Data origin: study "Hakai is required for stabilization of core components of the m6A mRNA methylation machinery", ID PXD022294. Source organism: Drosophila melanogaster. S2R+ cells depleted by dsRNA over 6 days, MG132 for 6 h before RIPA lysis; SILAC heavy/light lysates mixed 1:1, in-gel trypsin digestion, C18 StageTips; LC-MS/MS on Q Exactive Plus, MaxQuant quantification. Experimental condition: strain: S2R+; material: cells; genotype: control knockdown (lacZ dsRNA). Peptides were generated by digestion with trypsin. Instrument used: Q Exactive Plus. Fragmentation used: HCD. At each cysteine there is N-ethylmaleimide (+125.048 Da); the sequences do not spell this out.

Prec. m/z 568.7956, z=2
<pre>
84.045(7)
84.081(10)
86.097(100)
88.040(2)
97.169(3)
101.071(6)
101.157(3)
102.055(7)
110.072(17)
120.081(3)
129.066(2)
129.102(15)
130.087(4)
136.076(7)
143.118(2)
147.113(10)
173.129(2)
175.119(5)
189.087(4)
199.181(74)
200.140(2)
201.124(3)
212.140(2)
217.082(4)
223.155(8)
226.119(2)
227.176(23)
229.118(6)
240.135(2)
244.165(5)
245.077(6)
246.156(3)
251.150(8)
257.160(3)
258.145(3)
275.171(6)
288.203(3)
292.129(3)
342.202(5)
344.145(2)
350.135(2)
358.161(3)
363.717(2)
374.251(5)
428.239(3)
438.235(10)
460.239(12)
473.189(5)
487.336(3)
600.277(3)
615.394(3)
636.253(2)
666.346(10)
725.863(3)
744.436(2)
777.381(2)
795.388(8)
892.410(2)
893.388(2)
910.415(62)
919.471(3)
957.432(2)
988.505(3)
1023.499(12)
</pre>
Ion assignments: 147.113 = y1, 275.171 = y2, 438.235 = y3, 666.346 = y5, 795.388 = y6, 910.415 = y7, 1023.499 = y8, 227.176 = b2, 342.202 = b3, 129.102 = y1-18, 130.087 = y1-17, 257.160 = y2-18, 258.145 = y2-17, 777.381 = y6-18, 892.410 = y7-18, 893.388 = y7-17, 199.181 = a2, 201.124 = int. LD-28, 217.082 = int. DE-28, 229.118 = int. LD, 245.077 = int. DE, 292.129 = int. YQ, 344.145 = int. DEV, 358.161 = int. LDE, 473.189 = int. DEVE, 84.045 = imm. E-18, 84.081 = imm. K-17, 86.097 = imm. L/I, 88.040 = imm. D, 101.071 = imm. Q, 102.055 = imm. E, 136.076 = imm. Y
Proposed peptide: LLDEVEYQK
Estimated confidence: very strong
Alternatives: n/a
Formula: C51H81N11O18; Calculated monoisotopic mass: 1135.5761 Da; Precursor mass error: +0.5 ppm; Cleavages seen: 7 of 8; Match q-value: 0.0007; From protein: N-terminal kinase-like protein (yata, Q9VAH7); Protein positions: 340-348; Species: Drosophila melanogaster; Observed mass: 1135.577 Da; Stretches of unproven order: V5-E6
Likely also present: HLYGELDEEQIKAR (3+, m/z 567.62): 175.119 = y1, 246.156 = y2, 251.150 = b2, 374.251 = y3, 487.336 = y4, 600.277 = b5, 615.394 = y5, 744.436 = y6, 957.432 = b8, 988.505 = y8